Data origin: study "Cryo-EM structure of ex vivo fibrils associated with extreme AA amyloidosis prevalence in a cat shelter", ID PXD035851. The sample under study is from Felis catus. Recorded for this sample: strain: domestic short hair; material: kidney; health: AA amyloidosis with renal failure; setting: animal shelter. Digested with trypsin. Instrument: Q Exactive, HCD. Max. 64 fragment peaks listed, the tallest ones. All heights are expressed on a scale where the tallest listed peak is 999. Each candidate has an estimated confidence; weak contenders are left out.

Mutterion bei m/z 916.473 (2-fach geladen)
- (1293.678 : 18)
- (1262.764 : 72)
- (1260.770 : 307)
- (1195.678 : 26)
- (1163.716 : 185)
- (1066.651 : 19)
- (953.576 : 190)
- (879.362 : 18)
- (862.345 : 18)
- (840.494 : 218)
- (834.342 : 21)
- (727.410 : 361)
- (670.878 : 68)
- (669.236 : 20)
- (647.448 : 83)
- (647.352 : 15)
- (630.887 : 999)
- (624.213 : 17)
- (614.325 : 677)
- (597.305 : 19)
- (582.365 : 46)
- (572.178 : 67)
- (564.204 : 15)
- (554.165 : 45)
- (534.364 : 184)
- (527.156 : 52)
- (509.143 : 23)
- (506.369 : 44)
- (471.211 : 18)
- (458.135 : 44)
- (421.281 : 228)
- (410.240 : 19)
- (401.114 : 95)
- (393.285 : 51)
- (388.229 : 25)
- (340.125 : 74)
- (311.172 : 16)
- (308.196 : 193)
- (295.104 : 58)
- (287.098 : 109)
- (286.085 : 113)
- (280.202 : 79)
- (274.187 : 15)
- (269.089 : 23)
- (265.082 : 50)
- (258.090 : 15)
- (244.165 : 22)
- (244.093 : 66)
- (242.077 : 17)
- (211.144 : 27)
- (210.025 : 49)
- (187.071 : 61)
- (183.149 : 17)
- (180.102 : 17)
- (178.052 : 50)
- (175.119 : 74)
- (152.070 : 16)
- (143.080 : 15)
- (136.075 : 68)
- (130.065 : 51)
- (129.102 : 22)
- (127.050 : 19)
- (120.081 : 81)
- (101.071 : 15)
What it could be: {"C[Pyro-carbamidomethyl]AADGNPPLLLLPENVR": "likely"}
Neutral mass: 1830.931 Da
What each peak is:
- (1293.678 : 18) none
- (1262.764 : 72) none
- (1260.770 : 307) y11
- (1195.678 : 26) none
- (1163.716 : 185) y10
- (1066.651 : 19) y9
- (953.576 : 190) y8
- (879.362 : 18) b9
- (862.345 : 18) b9-17
- (840.494 : 218) y7
- (834.342 : 21) none
- (727.410 : 361) y6
- (670.878 : 68) none
- (669.236 : 20) b7
- (647.448 : 83) int. PPLLLL
- (647.352 : 15) none
- (630.887 : 999) y11^2
- (624.213 : 17) none
- (614.325 : 677) y5
- (597.305 : 19) y5-17
- (582.365 : 46) y10^2
- (572.178 : 67) b6
- (564.204 : 15) none
- (554.165 : 45) b6-18
- (534.364 : 184) int. PPLLL
- (527.156 : 52) none
- (509.143 : 23) none
- (506.369 : 44) none
- (471.211 : 18) none
- (458.135 : 44) b5
- (421.281 : 228) int. PPLL
- (410.240 : 19) none
- (401.114 : 95) b4
- (393.285 : 51) none
- (388.229 : 25) y3
- (340.125 : 74) none
- (311.172 : 16) none
- (308.196 : 193) int. PPL
- (295.104 : 58) none
- (287.098 : 109) int. DGN
- (286.085 : 113) b3
- (280.202 : 79) none
- (274.187 : 15) y2
- (269.089 : 23) none
- (265.082 : 50) none
- (258.090 : 15) a3
- (244.165 : 22) none
- (244.093 : 66) int. EN
- (242.077 : 17) none
- (211.144 : 27) int. PL
- (210.025 : 49) none
- (187.071 : 61) int. AD
- (183.149 : 17) int. PL-28
- (180.102 : 17) none
- (178.052 : 50) none
- (175.119 : 74) y1
- (152.070 : 16) none
- (143.080 : 15) int. AA
- (136.075 : 68) none
- (130.065 : 51) none
- (129.102 : 22) none
- (127.050 : 19) none
- (120.081 : 81) none
- (101.071 : 15) none